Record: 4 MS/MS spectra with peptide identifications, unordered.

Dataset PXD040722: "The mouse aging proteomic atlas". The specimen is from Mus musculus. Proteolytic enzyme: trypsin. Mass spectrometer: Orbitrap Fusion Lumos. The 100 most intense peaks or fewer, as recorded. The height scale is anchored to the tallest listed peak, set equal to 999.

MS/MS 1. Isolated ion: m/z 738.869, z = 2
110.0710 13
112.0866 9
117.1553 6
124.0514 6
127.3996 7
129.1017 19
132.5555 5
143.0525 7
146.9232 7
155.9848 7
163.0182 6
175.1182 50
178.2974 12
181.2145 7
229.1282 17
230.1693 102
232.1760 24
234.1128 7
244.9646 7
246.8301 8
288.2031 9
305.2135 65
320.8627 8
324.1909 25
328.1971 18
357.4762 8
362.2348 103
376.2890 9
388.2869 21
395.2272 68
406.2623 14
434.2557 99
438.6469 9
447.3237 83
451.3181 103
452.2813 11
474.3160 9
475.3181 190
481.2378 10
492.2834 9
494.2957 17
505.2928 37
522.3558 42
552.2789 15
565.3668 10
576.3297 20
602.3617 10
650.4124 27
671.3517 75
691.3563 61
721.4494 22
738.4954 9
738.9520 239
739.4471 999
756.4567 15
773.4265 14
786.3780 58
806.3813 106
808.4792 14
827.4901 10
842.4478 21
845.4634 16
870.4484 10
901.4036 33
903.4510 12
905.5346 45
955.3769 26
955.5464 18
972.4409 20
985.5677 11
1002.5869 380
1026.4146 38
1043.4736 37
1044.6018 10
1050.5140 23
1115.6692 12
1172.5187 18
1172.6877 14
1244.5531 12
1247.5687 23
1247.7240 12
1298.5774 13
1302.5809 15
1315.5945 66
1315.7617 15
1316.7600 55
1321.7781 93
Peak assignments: y1 451.32; y2 522.36; y3 671.35; y4 786.38; y5 901.40; y6 972.44; y7 1043.47; b1 434.26; b2 505.29; b3 576.33; b4 691.36; b5 806.38; b6 955.38; b7 1026.41; a1 406.26; intact tag 305.21
Putative peptide: [+304.2071]-EAADDC[+45.9877]AK[+304.2071]
Confidence in the match: probable
Measured neutral mass: 1475.723 Da

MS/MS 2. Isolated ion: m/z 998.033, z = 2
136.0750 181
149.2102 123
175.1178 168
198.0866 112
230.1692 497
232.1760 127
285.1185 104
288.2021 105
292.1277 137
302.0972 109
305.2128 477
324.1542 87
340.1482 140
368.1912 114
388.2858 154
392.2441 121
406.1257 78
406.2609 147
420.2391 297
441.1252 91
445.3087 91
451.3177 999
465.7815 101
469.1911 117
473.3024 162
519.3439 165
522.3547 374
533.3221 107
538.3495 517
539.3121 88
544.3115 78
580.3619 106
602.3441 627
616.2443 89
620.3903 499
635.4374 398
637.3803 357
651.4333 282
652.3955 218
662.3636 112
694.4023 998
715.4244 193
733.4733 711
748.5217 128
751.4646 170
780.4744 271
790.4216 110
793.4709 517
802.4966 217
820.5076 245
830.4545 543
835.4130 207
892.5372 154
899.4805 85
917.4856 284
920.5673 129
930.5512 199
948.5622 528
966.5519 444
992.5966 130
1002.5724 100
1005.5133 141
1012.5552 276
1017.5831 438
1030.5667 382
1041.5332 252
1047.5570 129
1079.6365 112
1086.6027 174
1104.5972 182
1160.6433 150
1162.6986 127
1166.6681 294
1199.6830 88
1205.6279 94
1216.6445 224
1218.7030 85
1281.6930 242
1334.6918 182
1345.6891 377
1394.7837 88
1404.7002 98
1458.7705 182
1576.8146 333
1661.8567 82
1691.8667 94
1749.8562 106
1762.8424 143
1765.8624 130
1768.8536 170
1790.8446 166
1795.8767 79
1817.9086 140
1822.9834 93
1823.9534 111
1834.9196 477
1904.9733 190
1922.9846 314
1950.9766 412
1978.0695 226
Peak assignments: y1 175.12; y7 835.41; y9 1005.51; y11 1205.63; b1 420.24; b2 533.32; b3 662.36; b4 790.42; b7 1047.56; b8 1160.64; a1 392.24; intact tag 305.21
Putative peptide: [+304.2071]-DIEQTVGLPVTLTC[+45.9877]R
Confidence in the match: probable
Measured neutral mass: 1994.051 Da

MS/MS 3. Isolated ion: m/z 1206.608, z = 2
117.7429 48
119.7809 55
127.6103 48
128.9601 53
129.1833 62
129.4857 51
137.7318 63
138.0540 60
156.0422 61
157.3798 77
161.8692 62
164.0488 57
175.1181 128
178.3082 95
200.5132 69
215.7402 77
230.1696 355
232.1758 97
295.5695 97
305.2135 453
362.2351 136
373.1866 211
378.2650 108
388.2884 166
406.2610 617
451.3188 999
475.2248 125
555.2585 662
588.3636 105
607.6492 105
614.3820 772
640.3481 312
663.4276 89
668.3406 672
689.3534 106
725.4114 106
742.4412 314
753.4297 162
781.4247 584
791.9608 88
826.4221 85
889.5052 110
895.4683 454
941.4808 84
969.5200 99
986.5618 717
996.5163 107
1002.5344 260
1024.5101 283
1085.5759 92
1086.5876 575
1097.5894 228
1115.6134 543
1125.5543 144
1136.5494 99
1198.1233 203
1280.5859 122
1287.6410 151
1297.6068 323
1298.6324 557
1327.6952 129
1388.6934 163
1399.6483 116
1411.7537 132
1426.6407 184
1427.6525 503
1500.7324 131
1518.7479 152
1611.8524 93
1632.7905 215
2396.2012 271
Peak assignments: y1 451.32; y2 614.38; y3 742.44; y4 889.51; y5 986.56; y8 1287.64; y9 1388.69; b1 406.26; b2 555.26; b3 668.34; b4 781.42; b5 895.47; b6 1024.51; b7 1125.55; b9 1297.61; b10 1426.64; y3-NH3 725.41; y6-H2O 1097.59; b9-NH3 1280.59; a1 378.27; a3 640.35; a4 753.43; a6 996.52; internal PFQ 373.19; intact tag 305.21
Putative peptide: [+304.2071]-TC[+45.9877]LLNETGDEPFQYK[+304.2071]
Confidence in the match: probable
Measured neutral mass: 2411.201 Da

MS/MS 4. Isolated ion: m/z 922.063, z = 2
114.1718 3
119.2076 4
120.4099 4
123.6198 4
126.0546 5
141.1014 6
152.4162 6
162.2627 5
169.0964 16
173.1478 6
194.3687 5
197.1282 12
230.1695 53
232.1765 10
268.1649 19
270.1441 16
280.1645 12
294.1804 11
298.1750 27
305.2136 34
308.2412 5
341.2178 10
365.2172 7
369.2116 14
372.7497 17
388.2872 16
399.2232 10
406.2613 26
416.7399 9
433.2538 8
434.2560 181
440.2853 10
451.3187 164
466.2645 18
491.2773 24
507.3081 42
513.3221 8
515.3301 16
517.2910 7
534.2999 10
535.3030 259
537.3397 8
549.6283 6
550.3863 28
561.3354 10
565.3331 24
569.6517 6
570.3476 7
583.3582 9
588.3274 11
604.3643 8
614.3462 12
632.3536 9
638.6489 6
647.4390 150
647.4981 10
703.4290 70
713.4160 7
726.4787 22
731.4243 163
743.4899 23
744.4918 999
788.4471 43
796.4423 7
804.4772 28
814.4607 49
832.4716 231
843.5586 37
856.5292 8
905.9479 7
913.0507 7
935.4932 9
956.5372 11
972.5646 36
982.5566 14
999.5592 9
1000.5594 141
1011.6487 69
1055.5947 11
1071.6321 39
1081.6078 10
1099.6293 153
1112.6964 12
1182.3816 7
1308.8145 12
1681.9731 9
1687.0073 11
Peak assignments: y1 451.32; y2 550.39; y3 647.44; y4 744.49; y5 843.56; y7 1011.65; y8 1112.70; y10 1308.81; b1 434.26; b2 535.30; b3 632.35; b4 731.42; b5 832.47; b7 1000.56; b8 1099.63; y4-H2O 726.48; b2-H2O 517.29; b3-H2O 614.35; b4-H2O 713.42; b5-H2O 814.46; b7-H2O 982.56; b8-H2O 1081.61; a1 406.26; a2 507.31; a3 604.36; a4 703.43; a5 804.48; a7 972.56; a8 1071.63; parent-H2O 2+ 913.05; internal PA-CO 141.10; internal PA 169.10; internal PV 197.13; internal PAV 268.16; internal TPA 270.14; internal TPV-H2O 280.16; internal VPP 294.18; internal TPV 298.18; internal PAVP 365.22; internal VTPA 369.21; internal TPVT 399.22; internal PVTPA 466.26; internal PAVPPV 561.34; internal PVTPAV 565.33; intact tag 305.21
Putative peptide: (+304.21)-ETPVTPAVPPVK(+304.21)
Confidence in the match: confident
Monoisotopic mass: 1842.1112 Da | Measured neutral mass: 1842.111 Da